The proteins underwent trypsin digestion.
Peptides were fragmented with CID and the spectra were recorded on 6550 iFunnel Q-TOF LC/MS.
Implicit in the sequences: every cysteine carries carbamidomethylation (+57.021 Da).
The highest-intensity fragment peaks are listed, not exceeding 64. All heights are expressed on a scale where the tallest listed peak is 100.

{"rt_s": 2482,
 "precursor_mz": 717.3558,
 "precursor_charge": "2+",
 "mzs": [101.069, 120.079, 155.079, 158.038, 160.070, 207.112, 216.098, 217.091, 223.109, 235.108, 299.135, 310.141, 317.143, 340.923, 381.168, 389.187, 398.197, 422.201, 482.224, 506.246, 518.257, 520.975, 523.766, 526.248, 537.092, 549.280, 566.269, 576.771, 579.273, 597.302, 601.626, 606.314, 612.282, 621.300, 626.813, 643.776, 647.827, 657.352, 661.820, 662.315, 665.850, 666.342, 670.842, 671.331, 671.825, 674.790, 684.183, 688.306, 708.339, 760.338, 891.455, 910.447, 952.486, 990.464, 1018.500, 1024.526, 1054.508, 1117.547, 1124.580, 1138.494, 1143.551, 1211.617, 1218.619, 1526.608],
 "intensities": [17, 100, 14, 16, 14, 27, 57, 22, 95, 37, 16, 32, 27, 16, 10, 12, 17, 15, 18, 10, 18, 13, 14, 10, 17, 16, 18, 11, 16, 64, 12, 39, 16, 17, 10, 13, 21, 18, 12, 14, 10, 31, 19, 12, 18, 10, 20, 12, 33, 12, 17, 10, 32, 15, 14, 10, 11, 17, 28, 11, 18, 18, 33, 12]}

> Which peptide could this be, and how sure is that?
SQTVQLHSATASFG, probability 99%

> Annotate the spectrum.
223.109 (y2 +FG), 310.141 (y3 +S), 482.224 (y5 +TA), 389.187 (y8^2 +HSA), 1018.500 (y10 +QL), 1117.547 (y11 +V), 1218.619 (y12 +T), 216.098 (b2 +SQ), 317.143 (b3 +T), 657.352 (b6 +VQL), 952.486 (b9 +HSA), 1124.580 (b11 +TA), 1211.617 (b12 +S), 606.314 (b12^2), 299.135 (b3-18), 398.197 (b4-18), 518.257 (b10-18^2), 597.302 (b12-18^2), 670.842 (b13-18^2), 671.331 (b13-17^2), 708.339 (precursor-18^2), 207.112 (internal SF-28), 235.108 (internal SF), 120.079 (imm(F))

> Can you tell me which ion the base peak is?
The peak at m/z 120.079 comes from imm(F), that is, the immonium ion of phenylalanine.

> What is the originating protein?
Inhibitor I9 domain-containing protein (L484_003889, W9S1E1, Morus notabilis), residues 93 to 106.

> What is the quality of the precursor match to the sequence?
The computed m/z is 717.3546; the error is therefore +1.7 ppm.

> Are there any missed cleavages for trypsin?
No site was missed.